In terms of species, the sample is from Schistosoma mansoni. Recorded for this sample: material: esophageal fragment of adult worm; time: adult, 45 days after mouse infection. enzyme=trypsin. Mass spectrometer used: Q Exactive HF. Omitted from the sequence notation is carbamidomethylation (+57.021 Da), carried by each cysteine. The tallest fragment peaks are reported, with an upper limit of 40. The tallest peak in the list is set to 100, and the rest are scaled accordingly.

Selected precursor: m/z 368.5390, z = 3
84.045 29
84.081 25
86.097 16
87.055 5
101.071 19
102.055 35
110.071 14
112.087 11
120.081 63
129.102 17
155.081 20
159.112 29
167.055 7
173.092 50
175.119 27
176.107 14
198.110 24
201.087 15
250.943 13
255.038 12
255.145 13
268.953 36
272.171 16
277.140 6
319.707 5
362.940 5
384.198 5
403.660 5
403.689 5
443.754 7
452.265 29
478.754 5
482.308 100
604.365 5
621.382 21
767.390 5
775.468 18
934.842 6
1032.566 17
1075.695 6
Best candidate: AEQHRPLPR
Estimated confidence: near certain, 99%
Calculated mass: 1102.5996 Da
Explained intensity: 58%
Observed mass: 1102.595 Da
Stretches of unproven order: P6-L7
Peak annotations:
  175.119 y_1 +R
  272.171 y_2 +P
  482.308 y_4 +PL
  319.707 y_5++ +R
  775.468 y_6 +H
  452.265 y_7++ +Q
  1032.566 y_8 +E
  201.087 b_2 +AE
  255.145 y_2-NH3
  621.382 y_5-NH3
  443.754 y_7-NH3++
  173.092 a_2
  84.045 E-H2O immonium
  86.097 L/I immonium
  101.071 Q immonium
  102.055 E immonium
  110.071 H immonium
  112.087 R-NH3 immonium